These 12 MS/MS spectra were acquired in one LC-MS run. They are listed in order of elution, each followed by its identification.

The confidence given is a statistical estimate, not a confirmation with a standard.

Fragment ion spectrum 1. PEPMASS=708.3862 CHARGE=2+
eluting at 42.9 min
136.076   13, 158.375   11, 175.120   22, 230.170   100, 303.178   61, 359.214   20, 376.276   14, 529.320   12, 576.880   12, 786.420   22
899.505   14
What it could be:
1. [TMT6plex]-EGLQELVDGAR, 99%
Assignments:
136.076   13 (n/a), 158.375   11 (n/a), 175.120   22 (y1), 230.170   100 (tag ion), 303.178   61 (y3), 359.214   20 (b1), 376.276   14 (n/a), 529.320   12 (b3), 576.880   12 (n/a), 786.420   22 (b5)
899.505   14 (b6)

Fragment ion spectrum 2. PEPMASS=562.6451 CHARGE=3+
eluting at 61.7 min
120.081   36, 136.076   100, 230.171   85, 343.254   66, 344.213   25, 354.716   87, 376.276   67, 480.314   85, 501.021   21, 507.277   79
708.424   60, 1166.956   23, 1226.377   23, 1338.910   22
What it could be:
1. [TMT6plex]-LHIDYYFEK[TMT6plex], 99%
Assignments:
120.081   36 (imm(F)), 136.076   100 (imm(Y)), 230.171   85 (tag ion), 343.254   66 (b1), 344.213   25 (n/a), 354.716   87 (b4++), 376.276   67 (y1), 480.314   85 (b2), 501.021   21 (n/a), 507.277   79 (n/a)
708.424   60 (b4), 1166.956   23 (n/a), 1226.377   23 (n/a), 1338.910   22 (n/a)

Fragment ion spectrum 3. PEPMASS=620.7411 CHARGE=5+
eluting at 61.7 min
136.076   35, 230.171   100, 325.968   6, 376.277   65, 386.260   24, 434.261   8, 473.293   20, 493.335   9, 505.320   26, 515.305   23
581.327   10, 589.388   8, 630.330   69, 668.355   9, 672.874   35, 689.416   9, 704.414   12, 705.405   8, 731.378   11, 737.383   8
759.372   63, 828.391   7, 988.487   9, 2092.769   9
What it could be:
1. [TMT6plex]-GVEDELDK[TMT6plex]YSESLK[TMT6plex]DAQEK[TMT6plex], 90%
Assignments:
136.076   35 (imm(Y)), 230.171   100 (tag ion), 325.968   6 (n/a), 376.277   65 (y1), 386.260   24 (b2), 434.261   8 (n/a), 473.293   20 (int DK[TMT6plex]), 493.335   9 (n/a), 505.320   26 (y2), 515.305   23 (b3)
581.327   10 (n/a), 589.388   8 (n/a), 630.330   69 (b4), 668.355   9 (n/a), 672.874   35 (b8++), 689.416   9 (n/a), 704.414   12 (y4), 705.405   8 (n/a), 731.378   11 (a5), 737.383   8 (n/a)
759.372   63 (b5), 828.391   7 (n/a), 988.487   9 (n/a), 2092.769   9 (n/a)

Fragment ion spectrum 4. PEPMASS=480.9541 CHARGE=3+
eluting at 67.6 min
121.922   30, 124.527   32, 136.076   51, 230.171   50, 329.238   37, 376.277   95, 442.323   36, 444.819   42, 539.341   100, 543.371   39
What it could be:
1. [TMT6plex]-VLTLDMYK[TMT6plex], 99%
Assignments:
121.922   30 (n/a), 124.527   32 (n/a), 136.076   51 (imm(Y)), 230.171   50 (tag ion), 329.238   37 (b1), 376.277   95 (y1), 442.323   36 (b2), 444.819   42 (n/a), 539.341   100 (y2), 543.371   39 (b3)

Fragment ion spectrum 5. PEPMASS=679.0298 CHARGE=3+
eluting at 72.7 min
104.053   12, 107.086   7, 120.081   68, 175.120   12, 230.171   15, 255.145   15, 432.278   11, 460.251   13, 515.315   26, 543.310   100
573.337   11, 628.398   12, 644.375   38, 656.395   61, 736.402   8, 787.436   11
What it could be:
1. [TMT6plex]-AGGQIMTFDQLALTSPR, 90%
Assignments:
104.053   12 (imm(M)), 107.086   7 (n/a), 120.081   68 (imm(F)), 175.120   12 (y1), 230.171   15 (tag ion), 255.145   15 (y2-NH3), 432.278   11 (n/a), 460.251   13 (y4), 515.315   26 (a4), 543.310   100 (b4)
573.337   11 (y5), 628.398   12 (a5), 644.375   38 (y6), 656.395   61 (b5), 736.402   8 (n/a), 787.436   11 (b6)

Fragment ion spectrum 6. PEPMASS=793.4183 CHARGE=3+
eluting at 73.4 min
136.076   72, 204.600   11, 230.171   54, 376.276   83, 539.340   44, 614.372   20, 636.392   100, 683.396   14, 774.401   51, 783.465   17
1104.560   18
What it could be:
1. [TMT6plex]-LAAEC[Carbamidomethyl]VSSGYSGALFPYK[TMT6plex], 90%
Assignments:
136.076   72 (imm(Y)), 204.600   11 (n/a), 230.171   54 (tag ion), 376.276   83 (y1), 539.340   44 (y2), 614.372   20 (b4), 636.392   100 (y3), 683.396   14 (n/a), 774.401   51 (b5), 783.465   17 (y4)
1104.560   18 (b9)

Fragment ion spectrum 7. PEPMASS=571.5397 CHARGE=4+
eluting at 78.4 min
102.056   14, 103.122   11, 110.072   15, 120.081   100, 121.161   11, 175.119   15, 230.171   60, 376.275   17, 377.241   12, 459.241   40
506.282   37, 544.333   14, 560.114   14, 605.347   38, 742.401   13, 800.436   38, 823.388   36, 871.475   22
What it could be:
1. [TMT6plex]-FEMEGFNSLLGSHNDK[TMT6plex], 90%
Assignments:
102.056   14 (imm(E)), 103.122   11 (n/a), 110.072   15 (imm(H)), 120.081   100 (imm(F)), 121.161   11 (n/a), 175.119   15 (n/a), 230.171   60 (tag ion), 376.275   17 (y1), 377.241   12 (b1), 459.241   40 (n/a)
506.282   37 (b2), 544.333   14 (n/a), 560.114   14 (n/a), 605.347   38 (y3), 742.401   13 (y4), 800.436   38 (n/a), 823.388   36 (b5), 871.475   22 (n/a)

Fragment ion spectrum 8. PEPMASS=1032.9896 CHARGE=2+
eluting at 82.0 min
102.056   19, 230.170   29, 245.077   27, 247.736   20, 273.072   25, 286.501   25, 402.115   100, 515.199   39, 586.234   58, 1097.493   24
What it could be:
1. [Acetyl]-DDEIAALVVDNGSGMC[Carbamidomethyl]K[TMT6plex], 90%
Assignments:
102.056   19 (imm(E)), 230.170   29 (tag ion), 245.077   27 (a2), 247.736   20 (n/a), 273.072   25 (b2), 286.501   25 (n/a), 402.115   100 (b3), 515.199   39 (b4), 586.234   58 (b5), 1097.493   24 (y8)

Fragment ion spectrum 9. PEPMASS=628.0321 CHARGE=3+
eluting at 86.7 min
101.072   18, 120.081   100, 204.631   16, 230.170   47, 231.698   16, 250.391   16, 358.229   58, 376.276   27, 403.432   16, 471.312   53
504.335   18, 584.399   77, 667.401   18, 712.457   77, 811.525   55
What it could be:
1. [TMT6plex]-QILQVFEQYQK[TMT6plex], 99%
Assignments:
101.072   18 (imm(Q)), 120.081   100 (imm(F)), 204.631   16 (n/a), 230.170   47 (tag ion), 231.698   16 (n/a), 250.391   16 (n/a), 358.229   58 (b1), 376.276   27 (y1), 403.432   16 (n/a), 471.312   53 (b2)
504.335   18 (y2), 584.399   77 (b3), 667.401   18 (y3), 712.457   77 (b4), 811.525   55 (b5)

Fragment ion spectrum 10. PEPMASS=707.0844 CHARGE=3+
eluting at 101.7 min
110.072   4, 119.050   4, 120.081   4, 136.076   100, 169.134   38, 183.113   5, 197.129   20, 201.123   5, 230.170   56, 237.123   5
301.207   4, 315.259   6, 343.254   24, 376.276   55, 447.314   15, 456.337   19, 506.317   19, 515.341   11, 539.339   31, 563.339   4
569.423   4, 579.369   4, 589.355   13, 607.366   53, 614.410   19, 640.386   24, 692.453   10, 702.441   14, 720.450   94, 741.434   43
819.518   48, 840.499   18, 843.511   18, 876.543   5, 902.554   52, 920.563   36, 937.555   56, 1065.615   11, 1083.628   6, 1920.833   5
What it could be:
1. [TMT6plex]-LYTLVTYVPVTTYK[TMT6plex], 99%
Assignments:
110.072   4 (n/a), 119.050   4 (n/a), 120.081   4 (n/a), 136.076   100 (imm(Y)), 169.134   38 (int VP-CO), 183.113   5 (int VT-H2O), 197.129   20 (int VP), 201.123   5 (int VT), 230.170   56 (tag ion), 237.123   5 (n/a)
301.207   4 (n/a), 315.259   6 (a1), 343.254   24 (b1), 376.276   55 (y1), 447.314   15 (n/a), 456.337   19 (n/a), 506.317   19 (b2), 515.341   11 (n/a), 539.339   31 (y2), 563.339   4 (n/a)
569.423   4 (n/a), 579.369   4 (a3), 589.355   13 (b3-H2O), 607.366   53 (b3), 614.410   19 (n/a), 640.386   24 (y3), 692.453   10 (a4), 702.441   14 (b4-H2O), 720.450   94 (b4), 741.434   43 (y4)
819.518   48 (b5), 840.499   18 (y5), 843.511   18 (n/a), 876.543   5 (n/a), 902.554   52 (b6-H2O), 920.563   36 (b6), 937.555   56 (y6), 1065.615   11 (b7-H2O), 1083.628   6 (b7), 1920.833   5 (n/a)

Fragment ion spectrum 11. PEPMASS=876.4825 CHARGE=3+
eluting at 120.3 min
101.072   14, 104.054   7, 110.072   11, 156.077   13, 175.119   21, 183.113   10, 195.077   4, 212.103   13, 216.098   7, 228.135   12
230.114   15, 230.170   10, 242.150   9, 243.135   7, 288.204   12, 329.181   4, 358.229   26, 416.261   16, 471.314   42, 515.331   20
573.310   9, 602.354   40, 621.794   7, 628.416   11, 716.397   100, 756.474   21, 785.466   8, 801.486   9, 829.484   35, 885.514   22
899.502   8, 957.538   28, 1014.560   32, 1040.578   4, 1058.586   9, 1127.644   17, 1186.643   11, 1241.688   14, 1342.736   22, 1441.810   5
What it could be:
1. [TMT6plex]-QLMNLQTQVTNLEEQIVQLR, 99%
Assignments:
101.072   14 (imm(Q)), 104.054   7 (imm(M)), 110.072   11 (n/a), 156.077   13 (n/a), 175.119   21 (y1), 183.113   10 (n/a), 195.077   4 (n/a), 212.103   13 (int QT-H2O), 216.098   7 (int TN), 228.135   12 (int NL)
230.114   15 (int QT), 230.170   10 (tag ion), 242.150   9 (int LQ), 243.135   7 (int LE), 288.204   12 (y2), 329.181   4 (int TQV), 358.229   26 (b1), 416.261   16 (y3), 471.314   42 (b2), 515.331   20 (y4)
573.310   9 (n/a), 602.354   40 (b3), 621.794   7 (n/a), 628.416   11 (y5), 716.397   100 (b4), 756.474   21 (y6), 785.466   8 (n/a), 801.486   9 (a5), 829.484   35 (b5), 885.514   22 (y7)
899.502   8 (n/a), 957.538   28 (b6), 1014.560   32 (y8), 1040.578   4 (b7-H2O), 1058.586   9 (b7), 1127.644   17 (y9), 1186.643   11 (b8), 1241.688   14 (y10), 1342.736   22 (y11), 1441.810   5 (y12)

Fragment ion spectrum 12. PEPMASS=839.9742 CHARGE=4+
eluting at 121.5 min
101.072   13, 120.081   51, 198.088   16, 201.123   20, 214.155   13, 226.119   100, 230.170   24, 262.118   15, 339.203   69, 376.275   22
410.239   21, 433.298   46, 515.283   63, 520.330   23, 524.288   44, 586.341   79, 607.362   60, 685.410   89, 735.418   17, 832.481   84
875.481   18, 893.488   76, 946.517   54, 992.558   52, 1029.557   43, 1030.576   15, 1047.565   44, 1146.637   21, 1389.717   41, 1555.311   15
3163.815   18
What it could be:
1. [TMT6plex]-LQDVFNTVGADIIQLPQIAVVGTQSSGK[TMT6plex], 99%
Assignments:
101.072   13 (imm(Q)), 120.081   51 (imm(F)), 198.088   16 (n/a), 201.123   20 (int TV), 214.155   13 (n/a), 226.119   100 (int PQ), 230.170   24 (tag ion), 262.118   15 (int FN), 339.203   69 (int QLP), 376.275   22 (y1)
410.239   21 (int PQIA), 433.298   46 (y2), 515.283   63 (n/a), 520.330   23 (y3), 524.288   44 (n/a), 586.341   79 (b3), 607.362   60 (y4), 685.410   89 (b4), 735.418   17 (y5), 832.481   84 (b5)
875.481   18 (y7-H2O), 893.488   76 (y7), 946.517   54 (b6), 992.558   52 (y8), 1029.557   43 (b7-H2O), 1030.576   15 (n/a), 1047.565   44 (b7), 1146.637   21 (b8), 1389.717   41 (b11), 1555.311   15 (n/a)
3163.815   18 (n/a)

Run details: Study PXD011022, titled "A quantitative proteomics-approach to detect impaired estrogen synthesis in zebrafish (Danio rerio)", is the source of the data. The sample originates from Danio rerio. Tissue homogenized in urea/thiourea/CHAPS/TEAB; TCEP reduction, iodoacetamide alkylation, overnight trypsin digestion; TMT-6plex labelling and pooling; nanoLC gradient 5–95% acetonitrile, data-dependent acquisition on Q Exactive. Experimental condition: material: testis; time: 21 days exposure. Cleavage enzyme: trypsin. The peptides were measured on Q Exactive.